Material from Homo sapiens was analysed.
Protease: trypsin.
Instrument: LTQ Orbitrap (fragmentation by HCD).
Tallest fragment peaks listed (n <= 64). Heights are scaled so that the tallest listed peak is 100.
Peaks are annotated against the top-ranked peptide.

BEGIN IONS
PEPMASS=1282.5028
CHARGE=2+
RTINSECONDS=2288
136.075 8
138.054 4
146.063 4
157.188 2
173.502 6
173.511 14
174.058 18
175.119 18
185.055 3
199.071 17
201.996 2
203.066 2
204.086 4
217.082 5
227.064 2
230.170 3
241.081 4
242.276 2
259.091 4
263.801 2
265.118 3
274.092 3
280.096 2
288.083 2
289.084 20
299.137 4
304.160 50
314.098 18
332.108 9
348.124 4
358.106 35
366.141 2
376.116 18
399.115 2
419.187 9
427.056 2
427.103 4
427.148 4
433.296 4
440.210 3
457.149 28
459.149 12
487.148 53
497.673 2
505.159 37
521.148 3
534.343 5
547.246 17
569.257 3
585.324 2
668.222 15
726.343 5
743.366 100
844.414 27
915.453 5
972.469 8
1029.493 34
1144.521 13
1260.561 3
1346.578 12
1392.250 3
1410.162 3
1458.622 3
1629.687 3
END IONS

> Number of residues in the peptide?
23 residues in total.

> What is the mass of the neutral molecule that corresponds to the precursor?
Mass (neutral) 2562.991 Da, computed as (m/z − 1.00728) × 2.

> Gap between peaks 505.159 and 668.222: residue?
The step is 163.063; tyrosine (Y) has residue mass 163.063 and matches it.

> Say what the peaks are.
175.119 (y1), 304.160 (y2), 419.187 (y3), 547.246 (y4), 743.366 (y6), 844.414 (y7), 915.453 (y8), 972.469 (y9), 1029.493 (y10), 1144.521 (y11), 1346.578 (y13), 174.058 (b1), 289.084 (b2), 376.116 (b3), 505.159 (b4), 668.222 (b5), 726.343 (y6-NH3), 358.106 (b3-H2O), 487.148 (b4-H2O), 146.063 (a1), 348.124 (a3), 185.055 (DS-H2O internal), 199.071 (SE-H2O internal), 203.066 (DS internal), 217.082 (SE internal), 288.083 (DDG internal), 314.098 (DSE-H2O internal), 332.108 (DSE internal), 440.210 (PVQD internal), 569.257 (PVQDE internal), 136.075 (immonium Y)

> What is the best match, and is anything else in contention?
{"[Acetyl]-MDSEYYSGDQSDDGGATPVQDER": "99%"}